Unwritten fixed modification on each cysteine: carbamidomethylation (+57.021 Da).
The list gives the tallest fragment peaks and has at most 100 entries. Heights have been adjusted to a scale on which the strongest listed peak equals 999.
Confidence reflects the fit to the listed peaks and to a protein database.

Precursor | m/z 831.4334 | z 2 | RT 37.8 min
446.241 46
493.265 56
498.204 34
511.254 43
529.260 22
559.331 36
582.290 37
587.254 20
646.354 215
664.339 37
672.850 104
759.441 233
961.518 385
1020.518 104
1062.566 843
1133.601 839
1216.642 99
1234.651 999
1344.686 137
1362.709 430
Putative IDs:
* EAVQTATMALSLAEAR: 99%
Theoretical neutral mass: 1660.8454 Da | Matched intensity: 94% | Cleavages seen: 8 of 15 | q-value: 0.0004 | Measured neutral mass: 1660.852 Da
Peak assignments:
446.241 y4
511.254 b5-H2O
529.260 b5
582.290 b6-H2O
646.354 y6
672.850 y13-H2O^2
759.441 y7
961.518 y9
1062.566 y10
1133.601 y11
1216.642 b12
1234.651 y12
1344.686 y13-H2O
1362.709 y13

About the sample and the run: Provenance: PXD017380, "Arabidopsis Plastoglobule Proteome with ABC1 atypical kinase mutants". The material is from Arabidopsis thaliana. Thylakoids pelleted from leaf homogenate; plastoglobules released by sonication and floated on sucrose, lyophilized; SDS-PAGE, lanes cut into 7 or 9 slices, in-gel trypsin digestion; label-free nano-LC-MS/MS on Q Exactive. Recorded for this sample: strain: Col-0; time: 2.5 weeks growth; medium: soil, 16 hour photoperiod. Digested with trypsin. Recorded on Q Exactive.